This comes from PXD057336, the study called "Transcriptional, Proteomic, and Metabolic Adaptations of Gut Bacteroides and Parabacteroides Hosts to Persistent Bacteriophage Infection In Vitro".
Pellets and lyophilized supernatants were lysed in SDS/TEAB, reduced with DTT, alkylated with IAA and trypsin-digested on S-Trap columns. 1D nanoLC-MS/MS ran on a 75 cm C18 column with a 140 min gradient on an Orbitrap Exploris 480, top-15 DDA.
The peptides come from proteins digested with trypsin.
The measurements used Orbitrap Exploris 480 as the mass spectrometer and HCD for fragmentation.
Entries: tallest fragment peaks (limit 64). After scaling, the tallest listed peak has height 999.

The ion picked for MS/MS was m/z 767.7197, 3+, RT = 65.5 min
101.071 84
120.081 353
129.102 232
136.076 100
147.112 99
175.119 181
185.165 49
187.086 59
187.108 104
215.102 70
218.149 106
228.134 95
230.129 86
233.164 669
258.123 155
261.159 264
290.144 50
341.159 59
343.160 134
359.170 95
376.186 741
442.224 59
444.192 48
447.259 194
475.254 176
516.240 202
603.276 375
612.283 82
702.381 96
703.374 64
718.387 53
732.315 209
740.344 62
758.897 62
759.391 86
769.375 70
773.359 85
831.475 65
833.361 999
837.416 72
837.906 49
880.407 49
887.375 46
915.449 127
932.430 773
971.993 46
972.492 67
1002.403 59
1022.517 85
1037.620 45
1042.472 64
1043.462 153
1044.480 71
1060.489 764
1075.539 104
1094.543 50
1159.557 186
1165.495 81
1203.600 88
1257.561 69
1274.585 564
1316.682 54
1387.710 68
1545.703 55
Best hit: AWTIGVKPALVYDM[Oxidation]QGEHNR
P(correct): 90%
Also possible: n/a
Modifications: oxidation on M14
Elemental formula: C102H157N29O30S
Explained intensity: 15%
Bonds covered: 10 of 19
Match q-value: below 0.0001
Source protein: OmpA family protein (DWX27_07550, A0A3E4KW00)
Order taken from the database: A1-W2, G5-K7, P8-L10, V11-Y12, G16-N19
What each peak is:
101.07  imm(Q)
136.08  imm(Y)
175.12  y1+
230.13  a2+
258.12  b2+
341.16  b3-H2O+
359.17  b3+
444.19  y7++
612.28  y5+
740.34  y6+
773.36  y13++
887.38  y7+
915.45  y16++
971.99  y17++
972.49  y17++ isotope
1002.40  y8+
1022.52  y18++
1037.62  b10+
1545.70  y13+
Probably co-isolated: YRADVLIEDQLAK [z=2] - y1+ 147.11, y2+ 218.15, b6+ 718.39, b7+ 831.48, b9+ 1075.54, b10+ 1203.60, b11+ 1316.68